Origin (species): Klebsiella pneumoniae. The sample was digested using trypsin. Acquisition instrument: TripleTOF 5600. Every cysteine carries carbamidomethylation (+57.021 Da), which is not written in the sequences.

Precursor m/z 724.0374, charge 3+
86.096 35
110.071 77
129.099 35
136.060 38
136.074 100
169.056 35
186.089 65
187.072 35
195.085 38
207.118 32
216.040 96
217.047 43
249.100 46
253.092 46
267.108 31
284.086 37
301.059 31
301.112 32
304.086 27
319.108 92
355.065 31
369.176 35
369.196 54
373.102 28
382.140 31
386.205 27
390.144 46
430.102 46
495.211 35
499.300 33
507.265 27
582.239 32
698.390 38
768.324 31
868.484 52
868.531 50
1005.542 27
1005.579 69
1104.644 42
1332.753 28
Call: GQDASIEHDIVHGLQALPNR
Chance of being right: 0.90
Chemical formula: C92H148N30O31
Calculated mass: 2169.0927 Da
Precursor neutral mass: 2169.090 Da
Stretches of unproven order: G1-Q2, A4-H8, D9-I10, G13-L14, Q15-A16, L17-R20
Marked peaks: immonium L/I 86.096 | immonium H 110.071 | b2 186.089 | b3-NH3 284.086 | b3 301.112 | y4 499.300 | y6 698.390 | y8 868.484 | y9 1005.542 | y10 1104.644 | y12 1332.753